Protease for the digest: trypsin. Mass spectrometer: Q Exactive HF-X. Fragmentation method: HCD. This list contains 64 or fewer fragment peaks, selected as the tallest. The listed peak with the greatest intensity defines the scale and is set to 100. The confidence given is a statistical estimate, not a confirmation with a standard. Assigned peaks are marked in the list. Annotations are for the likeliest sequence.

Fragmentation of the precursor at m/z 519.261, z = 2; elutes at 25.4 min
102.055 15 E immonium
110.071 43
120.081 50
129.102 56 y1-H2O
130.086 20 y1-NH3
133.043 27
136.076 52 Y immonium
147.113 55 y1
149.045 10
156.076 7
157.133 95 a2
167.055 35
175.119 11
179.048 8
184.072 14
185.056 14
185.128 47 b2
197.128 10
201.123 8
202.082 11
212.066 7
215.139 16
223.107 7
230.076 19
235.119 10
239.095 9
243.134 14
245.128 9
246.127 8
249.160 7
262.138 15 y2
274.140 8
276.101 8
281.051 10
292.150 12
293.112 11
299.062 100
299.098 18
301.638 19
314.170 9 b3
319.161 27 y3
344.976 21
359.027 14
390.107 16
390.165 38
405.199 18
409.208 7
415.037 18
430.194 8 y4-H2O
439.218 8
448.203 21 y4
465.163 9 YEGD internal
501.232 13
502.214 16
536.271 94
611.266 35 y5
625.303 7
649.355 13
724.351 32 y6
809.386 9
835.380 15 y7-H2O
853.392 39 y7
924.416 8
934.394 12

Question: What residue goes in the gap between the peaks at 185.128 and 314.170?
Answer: The separation is 129.042, consistent with glutamate (E) at residue mass 129.043.

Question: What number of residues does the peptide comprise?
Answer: It contains 9 residues.

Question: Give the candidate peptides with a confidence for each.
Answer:
#1 ALELYEGDK, very strong, 99%

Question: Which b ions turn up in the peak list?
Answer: b2 and b3.